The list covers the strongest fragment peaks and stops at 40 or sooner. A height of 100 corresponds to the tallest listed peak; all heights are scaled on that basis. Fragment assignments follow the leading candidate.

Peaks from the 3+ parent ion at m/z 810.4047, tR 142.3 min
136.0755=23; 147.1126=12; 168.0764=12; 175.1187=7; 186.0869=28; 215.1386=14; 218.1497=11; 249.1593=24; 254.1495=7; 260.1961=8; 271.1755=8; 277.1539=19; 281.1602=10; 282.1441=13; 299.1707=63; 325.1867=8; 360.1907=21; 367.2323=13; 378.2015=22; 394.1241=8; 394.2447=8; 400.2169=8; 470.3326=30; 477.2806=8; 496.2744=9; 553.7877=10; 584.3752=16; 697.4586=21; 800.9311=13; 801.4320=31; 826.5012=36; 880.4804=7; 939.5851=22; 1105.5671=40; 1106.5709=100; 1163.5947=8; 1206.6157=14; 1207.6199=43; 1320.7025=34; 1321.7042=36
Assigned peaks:
147.11: y1
260.20: y2
470.33: y4
584.38: y5
697.46: y6
826.50: y7
939.59: y8
277.15: b2
378.20: b3
360.19: b3-H2O
249.16: a2
325.19: internal INP
136.08: immonium Y
Proposed peptides:
1) LYTLYMENDAEM[Oxidation]IEINPLIK, low
2) LYTLYM[Oxidation]ENDAEMIEINPLIK, very low
Same sequence; the site is what is uncertain.

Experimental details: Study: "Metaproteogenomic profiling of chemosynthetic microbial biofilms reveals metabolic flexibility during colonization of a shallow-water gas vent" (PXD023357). Experimental condition: organism: microbial mat metagenome (Epsilon- and Gammaproteobacteria); material: filamentous microbial biofilm; setting: shallow-water marine gas vent, about 3 m depth; extract: total protein, Laemmli buffer and urea, in-gel trypsin digest; method: label-free nanoLC-MS/MS, C18, Q Exactive HF, data-dependent acquisition. The protease used was trypsin.